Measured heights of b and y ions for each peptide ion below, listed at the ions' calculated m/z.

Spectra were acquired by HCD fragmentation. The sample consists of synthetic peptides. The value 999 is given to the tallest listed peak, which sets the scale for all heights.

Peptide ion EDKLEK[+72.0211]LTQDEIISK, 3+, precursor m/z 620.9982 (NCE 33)
147.11   422 "y1"
234.14   999 "y2"
245.08   243 "b2"
347.23   563 "y3"
408.21   98 "b6++"
460.31   251 "y4"
467.25   93 "y8++"
486.26   192 "b4"
515.28   66 "b8++"
589.36   235 "y5"
615.30   210 "b5"
704.38   861 "y6"
814.42   106 "b13++"
815.41   872 "b6"
832.44   639 "y7"
866.47   76 "y14++"
928.50   118 "b7"
933.49   815 "y8"
1029.55   58 "b8"
1046.57   143 "y9"

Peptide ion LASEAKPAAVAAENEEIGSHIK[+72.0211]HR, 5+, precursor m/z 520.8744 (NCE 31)
175.12   537 "y1"
185.13   282 "b2"
283.83   12 "y6+++"
300.67   6 "b6++"
340.53   10 "y8+++"
381.72   225 "y5++"
420.23   57 "b9++"
425.24   163 "y6++"
426.56   20 "y10+++"
453.75   875 "y7++"
469.77   309 "b10++"
505.29   323 "b11++"
510.29   695 "y8++"
540.81   61 "b12++"
600.34   53 "b6"
605.33   71 "b13++"
611.65   27 "y16+++"
625.38   124 "y4"
639.33   999 "y10++"
659.33   123 "b20+++"
662.35   15 "b14++"
696.35   374 "y11++"
697.02   8 "b21+++"
726.87   14 "b15++"
760.88   116 "y12++"
762.44   87 "y5"
791.39   4 "b16++"
796.39   102 "y13++"
831.91   75 "y14++"
849.47   50 "y6"
906.49   102 "y7"
938.53   82 "b10"
1009.57   84 "b11"
1019.57   52 "y8"
1080.60   25 "b12"
1100.58   11 "y20++"
1277.66   11 "y10"

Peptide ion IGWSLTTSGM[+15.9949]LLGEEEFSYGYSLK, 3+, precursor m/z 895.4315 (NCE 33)
147.11   568 "y1"
171.11   999 "b2"
260.20   89 "y2"
284.16   149 "y5++"
347.23   270 "y3"
357.19   140 "b3"
510.29   247 "y4"
557.31   86 "b5"
567.31   461 "y5"
730.38   279 "y6"
817.41   518 "y7"
891.42   260 "y15++"
964.48   473 "y8"
1050.49   304 "b10"
1093.52   257 "y9"
1163.58   306 "b11"
1164.55   349 "y21++"
1222.56   257 "y10"
1351.61   137 "y11"
1408.63   601 "y12"

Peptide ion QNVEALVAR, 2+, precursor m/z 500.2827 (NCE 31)
175.12   549 "y1"
243.11   177 "b2"
246.16   170 "y2"
342.18   70 "b3"
345.22   294 "y3"
436.25   22 "y8++"
458.31   433 "y4"
471.22   53 "b4"
529.35   999 "y5"
542.26   65 "b5"
658.39   987 "y6"
757.46   537 "y7"
871.50   75 "y8"

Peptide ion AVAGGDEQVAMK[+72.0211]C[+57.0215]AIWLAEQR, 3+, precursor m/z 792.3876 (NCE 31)
171.11   239 "b2"
175.12   999 "y1"
242.15   201 "b3"
252.13   47 "y4++"
299.17   42 "b4"
303.18   293 "y2"
432.22   171 "y3"
503.26   527 "y4"
573.79   193 "y9++"
600.26   16 "b7"
616.34   360 "y5"
673.85   16 "y10++"
728.32   156 "b8"
802.42   934 "y6"
827.39   51 "b9"
898.43   120 "b10"
915.50   183 "y7"
936.95   145 "b17++"
986.54   104 "y8"
1029.47   31 "b11"
1036.99   303 "b19++"
1229.58   12 "b12"

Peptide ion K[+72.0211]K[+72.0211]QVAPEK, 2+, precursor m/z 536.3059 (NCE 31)
147.11   386 "y1"
272.16   18 "y5++"
276.16   116 "y2"
314.69   11 "b4++"
350.21   22 "b5++"
373.21   999 "y3"
398.73   3 "b6++"
401.24   461 "b2"
436.25   35 "y7++"
444.25   403 "y4"
529.30   290 "b3"
543.31   163 "y5"
628.37   203 "b4"
671.37   423 "y6"
699.40   220 "b5"
796.46   3 "b6"
871.49   177 "y7"
925.50   13 "b7"

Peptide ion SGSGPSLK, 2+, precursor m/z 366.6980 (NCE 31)
145.06   983 "b2"
147.11   431 "y1"
222.64   151 "y4++"
232.09   133 "b3"
251.16   60 "y5++"
260.20   133 "y2"
289.11   11 "b4"
294.67   92 "y6++"
323.18   23 "y7++"
347.23   80 "y3"
386.17   15 "b5"
444.28   418 "y4"
501.30   656 "y5"
586.28   14 "b7"
588.34   999 "y6"
645.36   568 "y7"

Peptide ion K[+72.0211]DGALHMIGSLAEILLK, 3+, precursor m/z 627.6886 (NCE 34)
147.11   319 "y1"
260.20   373 "y2"
316.15   242 "b2"
347.68   999 "b6++"
373.17   122 "b3"
373.28   267 "y3"
413.20   294 "b7++"
444.21   249 "b4"
486.36   145 "y4"
498.25   52 "b9++"
541.77   101 "b10++"
557.29   298 "b5"
598.31   57 "b11++"
615.41   187 "y5"
633.83   84 "b12++"
662.89   175 "y12++"
686.44   313 "y6"
694.35   577 "b6"
698.35   108 "b13++"
783.46   111 "y15++"
799.53   108 "y7"
825.39   267 "b7"
840.97   193 "y16++"
886.56   146 "y8"
938.48   102 "b8"
943.58   803 "y9"
995.50   84 "b9"
1056.67   481 "y10"
1082.53   123 "b10"
1187.71   306 "y11"
1266.65   75 "b12"
1324.77   39 "y12"
1395.69   160 "b13"

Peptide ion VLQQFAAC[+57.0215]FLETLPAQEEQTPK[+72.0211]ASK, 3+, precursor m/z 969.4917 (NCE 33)
147.11   152 "y1"
213.16   127 "b2"
234.14   165 "y2"
305.18   221 "y3"
341.22   122 "b3"
469.28   78 "b4"
505.30   51 "y4"
602.35   999 "y5"
616.35   138 "b5"
687.38   97 "b6"
693.35   175 "y12++"
703.40   197 "y6"
758.42   135 "b7"
831.46   358 "y7"
960.50   261 "y8"
1089.54   194 "y9"
1217.60   99 "y10"
1288.64   93 "y11"
1385.69   874 "y12"

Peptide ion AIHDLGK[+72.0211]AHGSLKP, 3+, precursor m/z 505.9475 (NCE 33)
116.07   999 "y1"
185.13   54 "b2"
244.17   47 "y2"
251.16   55 "y5++"
319.68   22 "y6++"
322.19   233 "b3"
404.22   9 "b7++"
437.21   185 "b4"
483.77   13 "y9++"
501.30   31 "y5"
508.27   46 "b9++"
536.78   113 "b10++"
540.31   23 "y10++"
550.30   55 "b5"
580.30   222 "b11++"
597.83   29 "y11++"
607.32   36 "b6"
636.84   51 "b12++"
638.36   29 "y6"
666.36   115 "y12++"
700.89   36 "b13++"
807.44   71 "b7"
878.47   84 "b8"
966.54   29 "y9"
1015.53   17 "b9"
1072.55   12 "b10"
1159.59   13 "b11"
1194.65   11 "y11"
1272.67   10 "b12"

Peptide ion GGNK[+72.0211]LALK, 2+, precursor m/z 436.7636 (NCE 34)
115.05   695 "b2"
147.11   999 "y1"
229.09   896 "b3"
260.20   129 "y2"
331.23   496 "y3"
644.43   608 "y5"